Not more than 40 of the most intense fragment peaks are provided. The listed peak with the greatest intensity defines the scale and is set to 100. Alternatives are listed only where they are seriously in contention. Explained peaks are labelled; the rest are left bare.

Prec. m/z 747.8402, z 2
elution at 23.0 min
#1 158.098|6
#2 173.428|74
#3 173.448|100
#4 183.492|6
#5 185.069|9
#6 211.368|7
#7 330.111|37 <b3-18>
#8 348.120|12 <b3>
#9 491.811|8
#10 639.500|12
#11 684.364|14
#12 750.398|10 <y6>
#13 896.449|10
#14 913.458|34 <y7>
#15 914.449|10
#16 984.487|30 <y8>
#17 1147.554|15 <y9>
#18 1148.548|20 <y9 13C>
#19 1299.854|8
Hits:
#1 EAM(ox)YAYNFEGKR 90%
Modifications: oxidation on M3; Molecular formula: C66H95N17O21S; Theoretical neutral mass: 1493.6609 Da; Backbone bonds with an ion: 4 of 11; Source protein: UTP--glucose-1-phosphate uridylyltransferase (gtaB1, Q180Y5); Location: 242-253; Organism: Clostridioides difficile; Precursor neutral mass: 1493.666 Da; Residues the ladder does not order: E1-M3, N7-R12

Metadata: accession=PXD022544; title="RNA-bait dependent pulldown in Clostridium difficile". The sample under study is from Clostridioides difficile 630. Digestion enzyme: trypsin. Which instrument and fragmentation? Orbitrap Fusion and HCD.